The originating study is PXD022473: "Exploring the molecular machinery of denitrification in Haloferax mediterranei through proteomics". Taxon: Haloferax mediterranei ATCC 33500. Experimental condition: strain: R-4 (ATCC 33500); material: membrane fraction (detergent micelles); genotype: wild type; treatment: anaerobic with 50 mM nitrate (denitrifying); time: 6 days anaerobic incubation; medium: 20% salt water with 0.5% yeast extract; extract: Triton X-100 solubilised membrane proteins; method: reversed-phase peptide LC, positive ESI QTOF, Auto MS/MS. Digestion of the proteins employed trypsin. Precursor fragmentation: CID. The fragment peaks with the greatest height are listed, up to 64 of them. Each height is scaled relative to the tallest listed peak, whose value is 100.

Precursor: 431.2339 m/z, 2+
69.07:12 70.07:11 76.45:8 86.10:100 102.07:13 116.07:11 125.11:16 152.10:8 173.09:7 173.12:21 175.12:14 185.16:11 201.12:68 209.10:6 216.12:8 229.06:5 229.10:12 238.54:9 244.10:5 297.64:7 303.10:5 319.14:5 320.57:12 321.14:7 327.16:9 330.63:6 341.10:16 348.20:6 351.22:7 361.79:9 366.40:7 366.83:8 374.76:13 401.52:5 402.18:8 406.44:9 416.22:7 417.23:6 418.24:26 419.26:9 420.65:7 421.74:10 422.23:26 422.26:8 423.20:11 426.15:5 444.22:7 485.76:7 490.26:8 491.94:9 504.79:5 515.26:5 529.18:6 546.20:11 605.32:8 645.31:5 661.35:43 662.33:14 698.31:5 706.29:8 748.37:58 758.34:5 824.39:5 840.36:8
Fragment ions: 175.12: y_1, 418.24: y_4, 661.35: y_6, 748.37: y_7, 201.12: b_2, 444.22: b_4, 515.26: b_5, 422.23: prec-H2O 2+, 402.18: internal SGWA, 86.10: L/I immonium
Best match: ISGWATAR (prob. 98%)
Modified residues: none | Mass error: +3.2 ppm | Explained intensity: 44% | Backbone bonds with an ion: 5 of 7 | Species: Haloferax mediterranei | Stretches of unproven order: G3-W4, T6-A7